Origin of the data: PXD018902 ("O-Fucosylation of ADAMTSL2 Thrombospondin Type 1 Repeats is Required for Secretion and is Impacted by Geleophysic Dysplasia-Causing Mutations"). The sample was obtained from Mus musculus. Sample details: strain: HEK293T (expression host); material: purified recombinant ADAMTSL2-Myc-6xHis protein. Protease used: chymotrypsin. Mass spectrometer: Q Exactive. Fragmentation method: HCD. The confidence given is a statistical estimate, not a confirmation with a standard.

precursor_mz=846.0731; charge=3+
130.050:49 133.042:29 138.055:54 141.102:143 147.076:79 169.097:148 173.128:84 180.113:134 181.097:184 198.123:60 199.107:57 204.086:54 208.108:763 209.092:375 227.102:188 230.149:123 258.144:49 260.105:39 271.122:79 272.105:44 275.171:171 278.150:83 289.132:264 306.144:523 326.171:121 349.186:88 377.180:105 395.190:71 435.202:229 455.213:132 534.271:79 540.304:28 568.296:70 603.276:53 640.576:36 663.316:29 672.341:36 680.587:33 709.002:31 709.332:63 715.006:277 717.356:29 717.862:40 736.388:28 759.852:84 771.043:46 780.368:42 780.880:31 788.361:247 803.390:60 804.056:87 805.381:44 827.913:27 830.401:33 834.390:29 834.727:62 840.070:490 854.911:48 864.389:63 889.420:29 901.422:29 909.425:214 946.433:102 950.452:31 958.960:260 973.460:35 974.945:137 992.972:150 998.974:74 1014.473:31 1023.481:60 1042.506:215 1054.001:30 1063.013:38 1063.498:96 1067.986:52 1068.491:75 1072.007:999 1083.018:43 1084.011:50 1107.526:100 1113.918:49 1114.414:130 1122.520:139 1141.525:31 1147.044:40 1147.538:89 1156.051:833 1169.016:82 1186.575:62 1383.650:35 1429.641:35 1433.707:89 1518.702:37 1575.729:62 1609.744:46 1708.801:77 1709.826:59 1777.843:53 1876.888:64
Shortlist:
#1 QPPAPEVELGPSRGQESNEVC(+57.02)KQ (99%)
PTMs: carbamidomethylation on C21
Calculated mass: 2535.2024 Da
Bond coverage: 15 of 22
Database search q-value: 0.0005
Source protein: ADAMTS-like protein 2 (Adamtsl2, Q7TSK7)
Termini: one end was not made by the enzyme
Residues whose order the peaks leave open: E8-L9, P11-E16, S17-N18
Peak assignments:
| m/z | ion |
|---|---|
| 147.076 | y1 |
| 275.171 | y2 |
| 435.202 | y3 |
| 534.271 | y4 |
| 663.316 | y5 |
| 864.389 | y7 |
| 1518.702 | y13 |
| 759.852 | y13++ |
| 1575.729 | y14 |
| 788.361 | y14++ |
| 909.425 | y16++ |
| 958.960 | y17++ |
| 1023.481 | y18++ |
| 1072.007 | y19++ |
| 1107.526 | y20++ |
| 1156.051 | y21++ |
| 803.390 | y22+++ |
| 130.050 | y1-NH3 |
| 258.144 | y2-NH3 |
| 950.452 | y17-NH3++ |
| 1014.473 | y18-H2O++ |
| 1063.498 | y19-NH3++ |
| 1147.044 | y21-H2O++ |
| 1147.538 | y21-NH3++ |
| 208.108 | b2-H2O |
| 209.092 | b2-NH3 |
| 306.144 | b3-NH3 |
| 377.180 | b4-NH3 |
| 603.276 | b6-NH3 |
| 830.401 | b8-H2O |
| 827.913 | b16-H2O++ |
| 992.972 | b19-H2O++ |
| 1042.506 | b20-H2O++ |
| 1122.520 | b21-H2O++ |
| 1186.575 | b22-H2O++ |
| 198.123 | a2 |
| 840.070 | precursor-H2O+++ |
| 141.102 | internal-PA-CO |
| 169.097 | internal-PA |
| 199.107 | internal-PE-CO |
| 227.102 | internal-PE |
| 260.105 | internal-VC(+57.02) |
| 289.132 | internal-C(+57.02)K |
| 326.171 | internal-PEV |
| 395.190 | internal-PAPE |
| 455.213 | internal-PEVE |
| 568.296 | internal-PEVEL |
| 133.042 | imm C(cam) |